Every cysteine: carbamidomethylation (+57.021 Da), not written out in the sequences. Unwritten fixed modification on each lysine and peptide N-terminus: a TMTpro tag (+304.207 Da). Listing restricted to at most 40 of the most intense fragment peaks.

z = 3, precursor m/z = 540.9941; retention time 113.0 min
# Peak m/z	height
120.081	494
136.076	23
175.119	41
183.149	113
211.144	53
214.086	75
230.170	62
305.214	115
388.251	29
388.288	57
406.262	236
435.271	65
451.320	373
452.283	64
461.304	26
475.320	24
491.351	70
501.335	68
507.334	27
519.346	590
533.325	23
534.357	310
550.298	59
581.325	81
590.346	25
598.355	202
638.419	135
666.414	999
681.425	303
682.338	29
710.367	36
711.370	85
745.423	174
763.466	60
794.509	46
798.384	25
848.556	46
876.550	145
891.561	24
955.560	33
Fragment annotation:
- y1, 451.320
- y2, 598.355
- y3, 745.423
- y5, 955.560
- b1, 406.262
- b2, 519.346
- b3, 666.414
- b4, 763.466
- b5, 876.550
- y2-CH4SO, 534.357
- y2-NH3, 581.325
- y3-CH4SO, 681.425
- y4-CH4SO, 794.509
- y5-CH4SO, 891.561
- b2-H2O, 501.335
- a2, 491.351
- a3, 638.419
- a5, 848.556
- internal PL-CO, 183.149
- internal PL, 211.144
- immonium F, 120.081
- whole tag, 305.214
Assignment: TIFPLFM(+15.99)K 99%
Chemical formula: C66[13C]14H127N11[15N]4O17S; Precursor mass error: -0.1 ppm; Share of listed intensity explained: 86%; Cleavages seen: 7 of 7; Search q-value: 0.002; Organism: Mus musculus

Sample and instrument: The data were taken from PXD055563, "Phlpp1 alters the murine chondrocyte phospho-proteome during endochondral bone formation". Source species: Mus musculus. Sample conditions: material: chondrocytes; extract: total protein (unenriched); fraction: 06. Digestion: trypsin. Acquisition was done on Orbitrap Fusion Lumos.